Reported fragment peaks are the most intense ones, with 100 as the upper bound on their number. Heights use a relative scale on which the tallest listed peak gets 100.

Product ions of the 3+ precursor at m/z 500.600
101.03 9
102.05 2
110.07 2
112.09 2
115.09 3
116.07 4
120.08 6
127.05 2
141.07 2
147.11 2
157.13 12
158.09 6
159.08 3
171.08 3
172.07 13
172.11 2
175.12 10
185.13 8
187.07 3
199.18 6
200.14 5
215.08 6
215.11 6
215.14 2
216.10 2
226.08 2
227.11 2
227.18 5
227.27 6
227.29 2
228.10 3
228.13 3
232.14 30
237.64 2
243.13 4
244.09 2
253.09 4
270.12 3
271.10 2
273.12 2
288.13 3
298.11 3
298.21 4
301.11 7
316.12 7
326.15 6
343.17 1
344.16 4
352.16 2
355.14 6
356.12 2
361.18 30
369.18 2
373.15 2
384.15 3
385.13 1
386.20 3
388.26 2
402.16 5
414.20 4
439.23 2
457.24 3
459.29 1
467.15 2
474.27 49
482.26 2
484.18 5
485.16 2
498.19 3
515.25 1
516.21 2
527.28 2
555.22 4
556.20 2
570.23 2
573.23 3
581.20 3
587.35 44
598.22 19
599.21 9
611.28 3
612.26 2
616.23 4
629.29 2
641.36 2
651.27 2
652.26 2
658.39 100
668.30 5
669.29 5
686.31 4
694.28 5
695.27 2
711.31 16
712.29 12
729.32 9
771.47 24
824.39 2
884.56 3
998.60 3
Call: [Carbamyl]-GNTGENLLALLEGR [moderate, 70%]
Peak assignments:
- 101.03: b1
- 102.05: imm. E
- 112.09: imm. R-NH3
- 141.07: int(TG-H2O)
- 157.13: int(LA-CO)
- 158.09: y1-NH3
- 159.08: int(TG)
- 175.12: y1
- 185.13: int(LA)
- 187.07: int(GE)
- 199.18: int(LL-CO)
- 200.14: int(NL-CO)
- 215.08: b2
- 215.11: y2-NH3
- 215.14: int(LE-CO)
- 216.10: int(NT)
- 226.08: int(EN-H2O)
- 227.18: int(LL)
- 228.13: int(NL)
- 232.14: y2
- 237.64: y4(2+)
- 243.13: int(LE)
- 244.09: int(EN)
- 273.12: int(NTG)
- 288.13: a3
- 298.11: b3-H2O
- 298.21: int(LLA)
- 301.11: int(GEN)
- 316.12: b3
- 343.17: y3-H2O
- 344.16: y3-NH3
- 355.14: b4-H2O
- 356.12: b4-NH3
- 361.18: y3
- 373.15: b4
- 402.16: int(NTGE)
- 414.20: int(GENL)
- 457.24: y4-NH3
- 474.27: y4
- 484.18: b5-H2O
- 485.16: b5-NH3
- 587.35: y5
- 598.22: b6-H2O
- 599.21: b6-NH3
- 616.23: b6
- 641.36: y6-NH3
- 658.39: y6
- 711.31: b7-H2O
- 712.29: b7-NH3
- 729.32: b7
- 771.47: y7
- 824.39: b8-H2O
- 884.56: y8
- 998.60: y9

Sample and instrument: Proteolysis: trypsin. The peptide ions were fragmented by HCD.